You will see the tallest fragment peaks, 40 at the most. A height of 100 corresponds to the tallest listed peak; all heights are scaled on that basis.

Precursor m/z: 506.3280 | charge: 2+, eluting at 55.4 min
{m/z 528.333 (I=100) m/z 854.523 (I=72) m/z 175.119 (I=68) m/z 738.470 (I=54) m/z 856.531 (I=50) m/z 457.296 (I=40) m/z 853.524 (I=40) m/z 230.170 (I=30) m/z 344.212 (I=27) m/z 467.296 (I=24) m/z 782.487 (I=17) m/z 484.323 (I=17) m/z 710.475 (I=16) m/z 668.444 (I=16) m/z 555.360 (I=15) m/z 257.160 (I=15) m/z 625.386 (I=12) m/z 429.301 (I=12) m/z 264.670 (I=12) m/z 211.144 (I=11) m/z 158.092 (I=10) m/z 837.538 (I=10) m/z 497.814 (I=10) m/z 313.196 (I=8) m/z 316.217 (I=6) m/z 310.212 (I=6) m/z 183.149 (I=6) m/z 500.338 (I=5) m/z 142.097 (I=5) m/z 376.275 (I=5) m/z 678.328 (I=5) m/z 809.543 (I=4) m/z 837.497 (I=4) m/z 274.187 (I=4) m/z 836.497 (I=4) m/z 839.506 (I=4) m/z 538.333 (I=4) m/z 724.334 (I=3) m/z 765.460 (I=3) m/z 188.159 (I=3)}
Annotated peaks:
* 528.33 = b3
* 175.12 = y1
* 738.47 = b5
* 457.30 = b2
* 230.17 = whole tag
* 344.21 = b1
* 467.30 = y4-17
* 484.32 = y4
* 710.48 = a5
* 668.44 = y6
* 555.36 = y5
* 257.16 = y2-17
* 625.39 = b4
* 429.30 = a2
* 211.14 = int(PL)
* 158.09 = y1-17
* 837.54 = b6
* 497.81 = p-17^2
* 316.22 = a1
* 310.21 = int(PLV)
* 183.15 = int(PL-28)
* 500.34 = a3
* 809.54 = a6
* 274.19 = y2
* 538.33 = y5-17
Best hit: [TMT6plex]-NLAPLVR, probability 99%
Precursor mass error: -2.5 ppm
Explained intensity: 69%
Protein: GTPase activating protein and centrosome-associated, isoform B (GAPcenA, A8JNN5)
Observed mass: 1010.641 Da
Order not shown by the fragments: none

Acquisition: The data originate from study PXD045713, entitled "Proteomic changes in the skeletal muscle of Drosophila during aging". Species sampled: Drosophila melanogaster. Experimental condition: run type: fraction series; strain: w1118; material: thorax (skeletal muscle), male; mixed conditions: age 1 week and 8 weeks; fraction: 2. Proteins were digested with trypsin. Data were collected with HCD fragmentation on Orbitrap Fusion.